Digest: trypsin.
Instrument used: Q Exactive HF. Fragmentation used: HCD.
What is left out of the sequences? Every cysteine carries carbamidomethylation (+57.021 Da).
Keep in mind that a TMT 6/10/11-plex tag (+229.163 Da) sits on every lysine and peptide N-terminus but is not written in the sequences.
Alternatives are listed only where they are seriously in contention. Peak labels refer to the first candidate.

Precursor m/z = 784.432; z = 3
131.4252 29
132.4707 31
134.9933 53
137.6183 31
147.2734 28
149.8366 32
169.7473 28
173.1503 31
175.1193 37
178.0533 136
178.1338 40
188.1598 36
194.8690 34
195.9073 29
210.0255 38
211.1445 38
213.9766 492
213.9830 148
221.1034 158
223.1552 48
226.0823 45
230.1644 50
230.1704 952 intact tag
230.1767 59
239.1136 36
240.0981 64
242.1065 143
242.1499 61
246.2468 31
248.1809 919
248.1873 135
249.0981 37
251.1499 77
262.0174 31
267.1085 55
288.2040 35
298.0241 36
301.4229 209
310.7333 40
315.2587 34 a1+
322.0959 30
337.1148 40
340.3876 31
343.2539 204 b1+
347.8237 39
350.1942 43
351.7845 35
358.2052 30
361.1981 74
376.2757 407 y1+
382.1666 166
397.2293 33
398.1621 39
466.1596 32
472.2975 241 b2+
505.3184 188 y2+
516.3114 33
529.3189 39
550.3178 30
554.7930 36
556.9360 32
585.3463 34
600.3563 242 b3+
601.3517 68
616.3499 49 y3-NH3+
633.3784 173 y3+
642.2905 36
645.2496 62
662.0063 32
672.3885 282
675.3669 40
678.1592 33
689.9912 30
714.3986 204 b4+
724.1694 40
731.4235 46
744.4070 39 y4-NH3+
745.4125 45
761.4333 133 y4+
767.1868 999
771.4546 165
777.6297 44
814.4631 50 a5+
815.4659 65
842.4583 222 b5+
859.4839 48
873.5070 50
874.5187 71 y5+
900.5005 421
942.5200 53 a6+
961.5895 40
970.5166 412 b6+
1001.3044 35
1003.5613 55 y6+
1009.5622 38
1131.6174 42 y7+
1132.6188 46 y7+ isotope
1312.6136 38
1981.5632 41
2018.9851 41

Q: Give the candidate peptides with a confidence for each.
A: LEQNQQHLQELQQEK
Probability correct: 99%
Other possibilities: none

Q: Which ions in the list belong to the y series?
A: y1, y2, y3, y4, y5, y6 and y7.